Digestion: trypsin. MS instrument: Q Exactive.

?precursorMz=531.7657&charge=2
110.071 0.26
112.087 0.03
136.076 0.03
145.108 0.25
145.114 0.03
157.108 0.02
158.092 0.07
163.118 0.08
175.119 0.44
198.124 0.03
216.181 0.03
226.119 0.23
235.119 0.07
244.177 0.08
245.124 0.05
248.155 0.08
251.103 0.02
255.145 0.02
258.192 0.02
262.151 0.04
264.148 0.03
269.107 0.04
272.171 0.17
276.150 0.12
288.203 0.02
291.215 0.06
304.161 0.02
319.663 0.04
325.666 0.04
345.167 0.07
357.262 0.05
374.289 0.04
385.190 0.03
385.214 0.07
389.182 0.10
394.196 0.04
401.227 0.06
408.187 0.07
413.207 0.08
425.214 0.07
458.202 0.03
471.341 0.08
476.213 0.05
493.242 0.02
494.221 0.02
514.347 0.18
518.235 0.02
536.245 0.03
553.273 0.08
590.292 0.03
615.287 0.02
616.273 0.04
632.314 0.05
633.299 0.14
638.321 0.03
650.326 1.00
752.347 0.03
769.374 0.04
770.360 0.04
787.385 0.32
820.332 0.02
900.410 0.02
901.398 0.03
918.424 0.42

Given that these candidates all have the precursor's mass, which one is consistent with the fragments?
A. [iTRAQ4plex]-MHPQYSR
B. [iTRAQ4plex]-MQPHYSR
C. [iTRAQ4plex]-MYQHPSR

The answer is A.

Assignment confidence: 0.99
Fragment matches: 110.071 imm H | 112.087 imm R-NH3 | 136.076 imm Y | 145.108 cleaved tag | 157.108 y1-H2O | 158.092 y1-NH3 | 175.119 y1 | 198.124 PQ-CO internal | 226.119 PQ internal | 235.119 HP internal | 245.124 y2-NH3 | 248.155 a1 | 251.103 YS internal | 262.151 y2 | 276.150 b1 | 319.663 b4(2+) | 325.666 y5(2+) | 385.190 y6-H2O(2+) | 385.214 a2 | 389.182 PQY internal | 394.196 y6(2+) | 408.187 y3-NH3 | 413.207 b2 | 425.214 y3 | 476.213 PQYS internal | 536.245 y4-NH3 | 553.273 y4 | 632.314 y5-H2O | 633.299 y5-NH3 | 638.321 b4 | 650.326 y5 | 769.374 y6-H2O | 770.360 y6-NH3 | 787.385 y6